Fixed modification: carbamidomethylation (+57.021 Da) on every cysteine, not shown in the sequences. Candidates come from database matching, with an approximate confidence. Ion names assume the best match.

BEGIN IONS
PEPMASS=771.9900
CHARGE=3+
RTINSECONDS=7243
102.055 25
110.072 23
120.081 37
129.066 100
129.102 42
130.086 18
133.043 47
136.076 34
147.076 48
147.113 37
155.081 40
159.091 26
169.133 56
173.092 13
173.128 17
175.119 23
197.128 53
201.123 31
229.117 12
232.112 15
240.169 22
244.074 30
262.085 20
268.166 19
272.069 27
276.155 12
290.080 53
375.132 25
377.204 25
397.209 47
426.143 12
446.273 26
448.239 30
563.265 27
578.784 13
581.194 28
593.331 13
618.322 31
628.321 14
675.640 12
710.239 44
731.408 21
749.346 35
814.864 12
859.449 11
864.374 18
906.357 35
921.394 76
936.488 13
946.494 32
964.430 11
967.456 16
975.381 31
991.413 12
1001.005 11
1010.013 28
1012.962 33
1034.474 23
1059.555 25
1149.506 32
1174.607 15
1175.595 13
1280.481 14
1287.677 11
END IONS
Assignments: y1+ 147.11 | y2+ 276.16 | y3+ 377.20 | y4+ 448.24 | y5+ 563.27 | y6+ 749.35 | y7+ 864.37 | y8+ 921.39 | y9+ 1034.47 | y10+ 1149.51 | b2+ 290.08 | b6+ 710.24 | b8+ 906.36 | b11+ 1280.48 | y1-H2O+ 129.10 | y1-NH3+ 130.09 | b2-H2O+ 272.07 | b4-H2O+ 426.14 | a1+ 102.06 | a2+ 262.09 | internal-PGI 268.17 | internal-CVD 375.13 | immonium C(cam) 133.04 | immonium W 159.09
Peptide: ECPGIEPVCVDLGDWDATEK plus an aluminium ion in place of three protons (+23.958 Da), site not determined
Estimated probability: 90%
Source protein: Carbonyl reductase [NADPH] 2 (Cbr2, P08074) | Protein positions: 50-69 | Neutral mass: 2312.948 Da

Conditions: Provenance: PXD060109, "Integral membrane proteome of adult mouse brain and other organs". This sample is of Mus musculus origin. Experimental condition: genotype: wild type; material: lung; extract: integral membrane fraction (carbonate-extracted); time: adult. enzyme=trypsin.